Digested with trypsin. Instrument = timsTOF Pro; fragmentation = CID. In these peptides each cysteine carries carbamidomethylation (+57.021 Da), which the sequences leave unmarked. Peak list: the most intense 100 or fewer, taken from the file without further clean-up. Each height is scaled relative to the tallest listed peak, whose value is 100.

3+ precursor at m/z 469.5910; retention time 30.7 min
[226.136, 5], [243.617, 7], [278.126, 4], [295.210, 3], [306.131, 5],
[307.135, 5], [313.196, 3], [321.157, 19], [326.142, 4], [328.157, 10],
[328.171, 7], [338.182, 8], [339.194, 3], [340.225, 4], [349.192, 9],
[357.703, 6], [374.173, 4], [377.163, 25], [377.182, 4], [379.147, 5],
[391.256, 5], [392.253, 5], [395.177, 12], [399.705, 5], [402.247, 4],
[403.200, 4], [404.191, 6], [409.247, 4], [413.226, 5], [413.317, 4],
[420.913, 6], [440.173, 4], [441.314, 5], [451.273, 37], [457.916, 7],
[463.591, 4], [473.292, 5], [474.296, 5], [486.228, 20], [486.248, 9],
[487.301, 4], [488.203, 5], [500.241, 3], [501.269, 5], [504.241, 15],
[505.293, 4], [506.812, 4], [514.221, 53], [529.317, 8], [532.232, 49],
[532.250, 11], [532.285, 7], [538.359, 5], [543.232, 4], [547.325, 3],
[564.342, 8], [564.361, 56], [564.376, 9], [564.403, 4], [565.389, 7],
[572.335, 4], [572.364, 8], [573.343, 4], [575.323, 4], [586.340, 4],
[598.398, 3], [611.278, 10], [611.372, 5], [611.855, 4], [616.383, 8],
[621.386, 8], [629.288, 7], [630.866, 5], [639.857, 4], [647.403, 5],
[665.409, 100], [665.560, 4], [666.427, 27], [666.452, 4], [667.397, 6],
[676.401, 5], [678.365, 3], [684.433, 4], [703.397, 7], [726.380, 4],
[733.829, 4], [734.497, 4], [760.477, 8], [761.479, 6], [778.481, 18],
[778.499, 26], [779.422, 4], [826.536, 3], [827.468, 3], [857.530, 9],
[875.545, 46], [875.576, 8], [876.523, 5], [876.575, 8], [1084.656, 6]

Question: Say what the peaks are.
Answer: y2 338.182, y3 451.273, y3^2+ 226.136, y4 564.342, y5 665.409, y6 778.481, y7 875.545, y8^2+ 506.812, b4 395.177, b5 532.232, b6 629.288, y2-NH3 321.157, y4-NH3 547.325, y5-H2O 647.403, y6-H2O 760.477, y7-H2O 857.530, b4-H2O 377.163, b5-H2O 514.221, b6-H2O 611.278, precursor-H2O^3+ 463.591, internal LTLL 441.314, y6-H2O 13C 761.479

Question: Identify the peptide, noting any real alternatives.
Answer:
#1 EGHAHPLTLLYR, confident

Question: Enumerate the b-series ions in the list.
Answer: b4, b5 and b6.

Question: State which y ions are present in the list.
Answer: y2, y3, y4, y5, y6, y7 and y8.